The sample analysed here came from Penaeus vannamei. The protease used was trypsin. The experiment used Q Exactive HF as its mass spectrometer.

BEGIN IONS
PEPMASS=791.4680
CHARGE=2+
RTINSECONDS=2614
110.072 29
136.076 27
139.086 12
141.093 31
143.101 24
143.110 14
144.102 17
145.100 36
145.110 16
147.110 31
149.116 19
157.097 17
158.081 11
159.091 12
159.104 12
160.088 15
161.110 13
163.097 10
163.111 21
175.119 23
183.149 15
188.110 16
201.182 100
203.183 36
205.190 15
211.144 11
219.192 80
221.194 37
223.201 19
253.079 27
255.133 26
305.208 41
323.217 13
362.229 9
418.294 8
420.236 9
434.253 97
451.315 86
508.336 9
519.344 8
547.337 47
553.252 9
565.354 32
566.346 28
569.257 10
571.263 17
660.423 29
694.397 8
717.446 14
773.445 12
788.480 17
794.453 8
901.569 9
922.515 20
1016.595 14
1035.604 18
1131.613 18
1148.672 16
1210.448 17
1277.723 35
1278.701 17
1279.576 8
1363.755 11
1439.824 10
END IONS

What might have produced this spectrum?
[iTRAQ8plex]-EILGALDDK[iTRAQ8plex] (confidence 99%)

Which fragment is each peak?
  434.253 b1
  451.315 y1
  519.344 a2
  547.337 b2
  566.346 y2
  660.423 b3
  717.446 b4
  788.480 b5
  794.453 y4
  901.569 b6
  922.515 y6
  1016.595 b7
  1035.604 y7
  1131.613 b8
  1148.672 y8

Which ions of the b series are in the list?
b1, b2, b3, b4, b5, b6, b7 and b8.